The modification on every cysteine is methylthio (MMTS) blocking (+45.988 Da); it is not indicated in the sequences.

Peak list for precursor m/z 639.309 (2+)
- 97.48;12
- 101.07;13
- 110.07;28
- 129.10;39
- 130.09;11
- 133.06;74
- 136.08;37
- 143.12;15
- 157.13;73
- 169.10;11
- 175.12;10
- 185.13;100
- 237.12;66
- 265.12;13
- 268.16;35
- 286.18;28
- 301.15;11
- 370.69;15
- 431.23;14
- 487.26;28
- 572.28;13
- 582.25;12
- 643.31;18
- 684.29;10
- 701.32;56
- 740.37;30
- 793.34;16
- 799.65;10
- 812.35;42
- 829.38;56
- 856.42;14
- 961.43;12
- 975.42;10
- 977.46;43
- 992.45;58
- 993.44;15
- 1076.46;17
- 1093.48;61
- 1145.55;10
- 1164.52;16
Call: IATYQERDPAN
Match probability: 99%
Elemental formula: C54H84N16O20
Measured neutral mass: 1276.603 Da
Order not fixed by the main ion series: R7-D8, P9-A10
Explained peaks: 101.07 = immonium Q, 133.06 = y1, 136.08 = immonium Y, 157.13 = a2, 169.10 = internal-PA, 185.13 = b2, 237.12 = internal-TY-CO, 265.12 = internal-TY, 268.16 = b3-H2O, 286.18 = b3, 301.15 = y3, 431.23 = b4-H2O, 572.28 = y5, 684.29 = y6-NH3, 701.32 = y6, 812.35 = y7-NH3, 829.38 = y7, 975.42 = y8-NH3, 977.46 = b8, 992.45 = y8, 1076.46 = y9-NH3, 1093.48 = y9, 1145.55 = b10, 1164.52 = y10

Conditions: The material is from Saccharomyces cerevisiae. Yeast grown in YPD to mid-log phase and lysed by cryogrinding with NEM. Lysate was native or urea-denatured, then pulled down with OtUBD or control resin and eluted with glycine pH 2.5. Proteins were MMTS-alkylated, trypsin-digested and analysed by LC-MS/MS on a Q Exactive. Recorded for this sample: material: whole cell lysate, affinity pulldown eluate; medium: YPD; time: mid-exponential phase. Proteolytic enzyme: trypsin. Tandem mass spectra were obtained on Q Exactive.